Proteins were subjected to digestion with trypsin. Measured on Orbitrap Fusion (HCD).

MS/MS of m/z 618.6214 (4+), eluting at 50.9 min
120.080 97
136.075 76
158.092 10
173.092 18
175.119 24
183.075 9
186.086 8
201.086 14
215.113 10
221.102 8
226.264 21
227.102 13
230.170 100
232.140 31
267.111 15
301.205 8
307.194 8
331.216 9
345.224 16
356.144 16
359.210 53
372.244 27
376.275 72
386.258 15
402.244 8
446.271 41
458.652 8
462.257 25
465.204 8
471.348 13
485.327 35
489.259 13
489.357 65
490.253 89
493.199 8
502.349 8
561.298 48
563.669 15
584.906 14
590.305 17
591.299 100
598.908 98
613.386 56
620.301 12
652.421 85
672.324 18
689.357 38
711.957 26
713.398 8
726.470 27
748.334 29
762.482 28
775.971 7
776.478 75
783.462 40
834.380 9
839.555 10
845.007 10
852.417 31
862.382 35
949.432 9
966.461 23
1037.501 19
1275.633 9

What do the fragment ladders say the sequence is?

Precursor (4+) at m/z 618.6214: neutral mass 2470.456 Da.

In the y series, reading runs from the C-terminus and begins at water plus a proton (19.018):
y1 376.275: +357.257 = K(+229.16)
y2 489.357: +113.082 = L/I
y3 652.421: +163.064 = Y
y4 783.462: +131.041 = M
The whole peptide (MH+) lies 1688.00 above the last y ion, matching residues not identified by this step

The b ladder begins at 1.007 (a proton) and is read from the N-terminus:
b1 301.205: +300.198 = A with the terminal +229.16
b2 372.244: +71.039 = A
b3 485.327: +113.083 = L/I
b4 613.386: +128.059 = Q
b5 726.470: +113.084 = L/I
b6 839.555: +113.085 = L/I

b 839.555 plus y 783.462 differs from the neutral mass plus two protons by 849.45 = residues not identified by this step

Sequence with mass gaps: (+229.16)-AALQLL[849.45 Da]MYLK(+229.16). Each L may be isoleucine.

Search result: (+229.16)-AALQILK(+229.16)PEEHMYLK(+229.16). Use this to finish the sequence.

The gap of 849.45 is K(+229.16)PEEH, calculated 849.455.
The peptide's calculated mass is 2470.459 Da.

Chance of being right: 0.99
Peak identities:
| m/z | ion |
|---|---|
| 136.075 | immonium Y |
| 230.170 | intact tag |
| 301.205 | b1+ |
| 356.144 | PEE internal |
| 372.244 | b2+ |
| 376.275 | y1+ |
| 471.348 | y2-H2O+ |
| 485.327 | b3+ |
| 489.357 | y2+ |
| 563.669 | b11+++ |
| 598.908 | b7++ |
| 613.386 | b4+ |
| 652.421 | y3+ |
| 711.957 | b9++ |
| 713.398 | K(+229.16)PEE internal |
| 726.470 | b5+ |
| 776.478 | b10++ |
| 783.462 | y4+ |
| 839.555 | b6+ |
| 845.007 | b11++ |